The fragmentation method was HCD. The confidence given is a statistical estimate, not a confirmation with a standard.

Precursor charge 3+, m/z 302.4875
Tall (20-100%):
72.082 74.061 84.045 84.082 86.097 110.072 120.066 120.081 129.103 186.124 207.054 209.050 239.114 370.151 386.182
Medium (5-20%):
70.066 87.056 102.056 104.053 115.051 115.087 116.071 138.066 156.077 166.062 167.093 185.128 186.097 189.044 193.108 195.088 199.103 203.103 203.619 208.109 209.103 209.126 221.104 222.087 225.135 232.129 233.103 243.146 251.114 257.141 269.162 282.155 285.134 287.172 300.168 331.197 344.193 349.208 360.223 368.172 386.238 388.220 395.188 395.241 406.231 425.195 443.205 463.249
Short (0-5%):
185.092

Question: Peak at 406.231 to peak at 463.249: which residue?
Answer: A gap of 57.018 fits glycine (G), residue mass 57.021.

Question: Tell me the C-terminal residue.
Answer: Residue: threonine (T).

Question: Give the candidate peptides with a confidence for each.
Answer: THFGGGKTT (very high, 98%)

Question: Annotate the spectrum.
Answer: a1 at 74.061; immonium K-NH3 at 84.082; y1-H2O at 102.056; immonium H at 110.072; y1 at 120.066; immonium F at 120.081; y2-H2O at 203.103; y4++ at 203.619; b2-H2O at 221.104; y5++ at 232.129; b2 at 239.114; internal-GGK at 243.146; internal-GKT-H2O at 269.162; internal-GKT at 287.172; internal-GGGK at 300.168; y3-H2O at 331.197; internal-GGKT at 344.193; y3 at 349.208; b3-H2O at 368.172; b3 at 386.182; y4-H2O at 388.220; y4 at 406.231; b4-H2O at 425.195; b4 at 443.205; y5 at 463.249

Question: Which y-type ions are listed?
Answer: y1, y3, y4 and y5.

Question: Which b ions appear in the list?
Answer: b2, b3 and b4.

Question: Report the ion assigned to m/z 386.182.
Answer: The peak at m/z 386.182 is b3: the first 3 residues (THF), charge 1+.

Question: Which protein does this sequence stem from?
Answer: Small ribosomal subunit protein eS24 (RPS24, P62847), residues 62 to 70.